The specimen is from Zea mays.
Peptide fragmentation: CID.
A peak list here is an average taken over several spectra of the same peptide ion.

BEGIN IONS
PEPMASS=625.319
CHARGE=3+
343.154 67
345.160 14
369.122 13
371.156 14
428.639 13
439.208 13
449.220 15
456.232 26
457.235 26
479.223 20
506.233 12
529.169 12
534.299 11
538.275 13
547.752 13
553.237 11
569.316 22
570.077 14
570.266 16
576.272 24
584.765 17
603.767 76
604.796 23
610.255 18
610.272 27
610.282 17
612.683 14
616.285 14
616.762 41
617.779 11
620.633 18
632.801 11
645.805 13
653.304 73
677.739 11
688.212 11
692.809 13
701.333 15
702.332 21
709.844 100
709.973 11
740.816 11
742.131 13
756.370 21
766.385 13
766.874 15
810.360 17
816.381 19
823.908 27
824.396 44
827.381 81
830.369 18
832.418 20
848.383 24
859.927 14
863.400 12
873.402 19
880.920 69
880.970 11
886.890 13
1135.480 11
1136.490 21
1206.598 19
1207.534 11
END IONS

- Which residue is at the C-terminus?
  Histidine, H.

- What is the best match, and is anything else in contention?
  INDILVAGNHPSHGVHGH (almost certain, 99%)

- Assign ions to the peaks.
  449.220	y4
506.233	y5
827.381	y8
1135.480	y11
603.767	y12++
653.304	y13++
709.844	y14++
766.385	y15++
823.908	y16++
880.920	y17++
343.154	b3
456.232	b4
569.316	b5
859.927	b17++
701.333	y14-NH3++
439.208	b4-NH3
766.874	y15++ 13C
824.396	y16++ 13C